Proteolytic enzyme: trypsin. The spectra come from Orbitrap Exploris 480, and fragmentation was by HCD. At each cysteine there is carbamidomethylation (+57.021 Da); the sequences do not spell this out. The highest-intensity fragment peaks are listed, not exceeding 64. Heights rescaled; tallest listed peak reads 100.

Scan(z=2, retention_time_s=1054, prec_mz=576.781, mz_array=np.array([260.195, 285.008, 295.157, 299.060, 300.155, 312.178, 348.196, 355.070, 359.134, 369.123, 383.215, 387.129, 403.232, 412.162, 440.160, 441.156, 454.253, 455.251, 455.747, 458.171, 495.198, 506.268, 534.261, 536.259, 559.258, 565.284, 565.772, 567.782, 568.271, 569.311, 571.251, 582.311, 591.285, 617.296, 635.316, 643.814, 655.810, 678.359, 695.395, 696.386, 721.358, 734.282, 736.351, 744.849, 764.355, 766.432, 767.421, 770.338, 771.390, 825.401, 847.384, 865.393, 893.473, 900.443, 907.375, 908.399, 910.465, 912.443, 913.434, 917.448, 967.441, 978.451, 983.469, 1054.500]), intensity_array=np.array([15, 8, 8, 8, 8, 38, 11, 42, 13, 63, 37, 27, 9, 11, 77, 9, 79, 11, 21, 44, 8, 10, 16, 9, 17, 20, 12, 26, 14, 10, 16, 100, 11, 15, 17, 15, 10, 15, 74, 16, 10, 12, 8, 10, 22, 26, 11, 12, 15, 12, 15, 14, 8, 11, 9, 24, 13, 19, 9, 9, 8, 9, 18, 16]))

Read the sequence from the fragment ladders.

Given a precursor m/z of 576.781 and a charge of 2+, the neutral mass equals 1151.547 Da.

In the y series, reading runs from the C-terminus and begins at water plus a proton (19.018):
y2 312.178: +293.160 = perhaps H + R (order unknown)
y3 383.215: +71.037 = A
y4 454.253: +71.038 = A
y5 582.311: +128.058 = Q
y6 695.395: +113.084 = L/I
y7 766.432: +71.037 = A
Spacing between the final y ion and MH+: 386.12 = a gap of unknown composition

b series, read from the N-terminus, starting from a proton (1.007):
b? 387.129: +386.122 = a gap of unknown composition
b? 458.171: +71.042 = A
b? 571.251: +113.080 = L/I
b? 978.451: +407.200 = a gap of unknown composition
MH+ minus water minus the last b ion: 156.09 = R

Across the two ladders, b 978.451 to the complement of y 312.178: 137.07 = H

These steps get as far as [386.122]ALQAAHR, leaving the gaps open. Mass does not tell L from I, so L stands for either.

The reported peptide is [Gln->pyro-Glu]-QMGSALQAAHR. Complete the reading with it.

[Gln->pyro-Glu]-QMGS weighs 386.126, for the gap of 386.122.
Calculated mass 1151.551 Da; observed 1151.547 Da.

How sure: 0.99
Assigned peaks: 582.311 (y(5)) | 454.253 (y(4)) | 440.160 (b(5)-H2O) | 695.395 (y(6)) | 369.123 (b(4)-H2O) | 458.171 (b(5)) | 312.178 (y(2)) | 383.215 (y(3)) | 387.129 (b(4)) | 766.432 (y(7)) | 567.782 (parent-H2O++) | 455.747 (y(9)++) | 565.284 (y(5)-NH3) | 571.251 (b(6)) | 568.271 (parent-NH3++) | 348.196 (y(6)++) | 978.451 (b(10))